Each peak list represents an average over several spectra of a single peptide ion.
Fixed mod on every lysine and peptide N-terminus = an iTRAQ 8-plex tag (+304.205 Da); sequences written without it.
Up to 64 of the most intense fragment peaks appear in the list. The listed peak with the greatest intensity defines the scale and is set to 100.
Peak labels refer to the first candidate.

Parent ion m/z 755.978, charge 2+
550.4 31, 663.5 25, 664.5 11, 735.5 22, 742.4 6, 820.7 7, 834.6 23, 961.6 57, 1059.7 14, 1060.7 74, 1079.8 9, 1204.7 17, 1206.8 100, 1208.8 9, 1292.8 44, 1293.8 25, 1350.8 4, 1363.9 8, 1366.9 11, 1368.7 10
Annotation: [(1060.7, "b7"), (961.6, "b6"), (550.4, "y2"), (663.5, "y3"), (735.5, "b4"), (664.5, "y3 M+1"), (820.7, "a5")]
Assignment: ELMGLLVK
Est. probability: 98%
Molecular formula: C55[13C]14H123N15[15N]2O17S
Calculated mass: 1509.9414 Da
Cleavages seen: 4 of 7
Protein match: Probable phosphoglucomutase, cytoplasmic 2 (At1g70730, Q9SGC1)
Order not fixed by the main ion series: E1-G4

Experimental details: The sample derives from Arabidopsis thaliana. Method used for fragmentation: CID. Fragment m/z values are accurate only to about 0.5.